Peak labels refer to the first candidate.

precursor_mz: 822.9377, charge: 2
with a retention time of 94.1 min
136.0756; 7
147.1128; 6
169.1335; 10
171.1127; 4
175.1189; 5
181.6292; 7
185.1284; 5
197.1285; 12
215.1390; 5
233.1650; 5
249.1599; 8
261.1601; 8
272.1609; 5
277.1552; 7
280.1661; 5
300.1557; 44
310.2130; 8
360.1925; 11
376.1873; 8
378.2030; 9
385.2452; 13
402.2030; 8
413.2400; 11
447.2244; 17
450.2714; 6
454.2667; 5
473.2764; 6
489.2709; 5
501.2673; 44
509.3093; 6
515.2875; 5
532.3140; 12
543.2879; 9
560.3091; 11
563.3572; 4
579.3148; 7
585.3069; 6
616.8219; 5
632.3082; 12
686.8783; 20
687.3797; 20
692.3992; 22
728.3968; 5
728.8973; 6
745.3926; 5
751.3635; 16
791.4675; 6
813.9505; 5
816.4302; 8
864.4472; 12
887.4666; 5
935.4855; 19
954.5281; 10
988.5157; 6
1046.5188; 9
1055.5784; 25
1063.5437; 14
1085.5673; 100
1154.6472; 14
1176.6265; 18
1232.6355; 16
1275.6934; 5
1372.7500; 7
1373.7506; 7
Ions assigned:
ion	m/z
y_1+ +K	147.1128
y_5+	501.2673
y_6+ +M	632.3082
y_7+ +L	745.3926
y_8+ +A	816.4302
y_9+ +A	887.4666
y_10+ +T	988.5157
y_11+ +P	1085.5673
y_11++	543.2879
y_12+ +F	1232.6355
y_12++	616.8219
b_2+ +LA	185.1284
b_3+ +D	300.1557
b_4+ +L	413.2400
b_5+ +F	560.3091
a_3+	272.1609
a_4+	385.2452
a_5+	532.3140
int DLF	376.1873
int ADLF	447.2244
int PTAAL	454.2667
int PTAALM	585.3069
Ranked matches:
1. LADLFPTAALMPGAEK: secure
Elemental formula: C75H121N17O22S | Theoretical neutral mass: 1643.8593 Da | Precursor mass error: +1.0 ppm | Matched intensity: 47% | Cleavages seen: 11 of 15 | Taxon: Cricetulus griseus | Neutral mass: 1643.861 Da
Apparently also in the isolation window: LGTPVLQALGDGDFIK (2+), giving b_2+ 171.1127, y_5+ 579.3148, y_7+ 751.3635, y_8+ 864.4472, y_9+ 935.4855, y_10+ 1063.5437, y_11+ 1176.6265, y_12+ 1275.6934, y_13+ 1372.7500

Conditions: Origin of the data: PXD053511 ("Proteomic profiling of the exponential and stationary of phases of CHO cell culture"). Sample species: Cricetulus griseus. Conditions of this sample: strain: CHO-K1GS (non-antibody producing); material: cell pellet; medium: CD FortiCHO with 4 mM L-glutamine; treatment: cycloheximide before harvest; dose: 100 µg/ml for 5 min; time: 96 h (exponential phase). The proteins underwent trypsin digestion. Spectra were recorded on Orbitrap Eclipse using HCD fragmentation.